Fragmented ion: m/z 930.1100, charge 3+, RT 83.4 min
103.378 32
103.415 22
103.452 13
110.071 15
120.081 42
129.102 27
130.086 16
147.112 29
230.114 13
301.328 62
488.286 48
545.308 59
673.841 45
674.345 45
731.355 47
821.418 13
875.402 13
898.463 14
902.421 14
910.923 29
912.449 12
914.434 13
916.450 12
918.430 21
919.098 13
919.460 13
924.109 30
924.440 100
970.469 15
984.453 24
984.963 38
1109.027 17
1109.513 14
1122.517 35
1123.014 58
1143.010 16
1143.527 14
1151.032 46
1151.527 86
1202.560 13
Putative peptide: QTRPYRLATGSDDNCAAFFEGPPFK
Confidence in the match: 0.90
Molecular formula: C124H182N34O38S
Calculated monoisotopic mass: 2787.3075 Da
Intensity explained: 71%
From protein: WD repeat-containing protein 1 (Wdr1, O88342)
Species: Mus musculus
Precursor neutral mass: 2787.308 Da
Annotation:
120.081 immonium F
129.102 y1-H2O
130.086 y1-NH3
147.112 y1
230.114 b2
488.286 y4
545.308 y5
673.841 b12^2+
674.345 y6
731.355 b13^2+
821.418 y7
875.402 b16^2+
910.923 b17^2+
924.109 precursor-H2O^3+
924.440 precursor-NH3^3+
984.453 b18^2+
984.963 b18^2+ 13C
1122.517 b20^2+
1123.014 b20^2+ 13C
1151.032 b21^2+
1151.527 b21^2+ 13C

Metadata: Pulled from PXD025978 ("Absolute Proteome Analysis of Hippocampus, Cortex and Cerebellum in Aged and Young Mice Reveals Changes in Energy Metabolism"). The sample analysed here came from Mus musculus. Proteolysis: trypsin. MS instrument: Q Exactive HF | fragmentation: HCD.